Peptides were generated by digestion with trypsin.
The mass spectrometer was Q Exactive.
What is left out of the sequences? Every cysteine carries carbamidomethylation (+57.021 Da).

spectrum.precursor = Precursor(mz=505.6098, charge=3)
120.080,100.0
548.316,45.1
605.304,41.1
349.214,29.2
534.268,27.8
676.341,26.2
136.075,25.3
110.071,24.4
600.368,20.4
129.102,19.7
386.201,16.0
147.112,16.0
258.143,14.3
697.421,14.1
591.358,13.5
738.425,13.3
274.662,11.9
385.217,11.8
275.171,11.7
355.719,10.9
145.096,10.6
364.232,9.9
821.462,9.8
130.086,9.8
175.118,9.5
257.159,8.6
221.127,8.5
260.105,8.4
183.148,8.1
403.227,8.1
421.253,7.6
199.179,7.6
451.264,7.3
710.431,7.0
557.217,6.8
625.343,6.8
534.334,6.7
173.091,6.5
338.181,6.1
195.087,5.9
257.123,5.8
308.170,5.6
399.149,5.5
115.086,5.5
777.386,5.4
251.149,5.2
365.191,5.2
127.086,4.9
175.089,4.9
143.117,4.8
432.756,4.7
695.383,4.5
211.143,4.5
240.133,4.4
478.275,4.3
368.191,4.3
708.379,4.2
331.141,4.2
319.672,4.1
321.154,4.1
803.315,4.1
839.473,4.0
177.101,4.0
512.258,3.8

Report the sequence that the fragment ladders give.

At charge 3+, a precursor m/z of 505.6098 gives a neutral mass of 1513.808 Da.

The y ladder begins at 19.018 (water plus a proton) and is read from the C-terminus:
y1 147.112: +128.094 = K
y2 275.171: +128.059 = Q
y3 403.227: +128.056 = Q
y4 534.268: +131.041 = M
y5 605.304: +71.036 = A
y6 676.341: +71.037 = A
y7 777.386: +101.045 = T
Remainder from the last y ion to MH+: 737.43 = a gap of unknown composition

The b series goes from the N-terminus, and its starting value is a proton (1.007):
b(n) 364.232: +363.225 = a gap of unknown composition
b(n) 421.253: +57.021 = G
b(n) 534.334: +113.081 = L/I
b(n) 591.358: +57.024 = G
b(n) 738.425: +147.067 = F
b(n) 839.473: +101.048 = T

So far the sequence reads {363.225}GLGFTAAMQQK, with masses in place of the unread parts. L is written for L/I.

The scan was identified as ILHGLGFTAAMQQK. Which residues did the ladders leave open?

363.225 Da is ILH, whose residues add up to 363.227.
The peptide's calculated mass is 1513.808 Da.

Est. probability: 99%
Fragment ions:
  110.07 imm H
  120.08 imm F
  129.10 y1-H2O
  130.09 y1-NH3
  145.10 int(TA-CO)
  147.11 y1
  173.09 int(TA)
  195.09 int(HG)
  199.18 a2
  251.15 int(LH)
  257.12 int(QQ)
  257.16 y2-H2O
  258.14 y2-NH3
  260.11 int(MQ)
  275.17 y2
  308.17 int(LHG)
  331.14 int(AMQ)
  364.23 b3
  365.19 int(HGLG)
  385.22 y3-H2O
  386.20 y3-NH3
  403.23 y3
  421.25 b4
  534.27 y4
  534.33 b5
  591.36 b6
  605.30 y5
  676.34 y6
  710.43 a7
  738.43 b7
  777.39 y7
  821.46 b8-H2O
  839.47 b8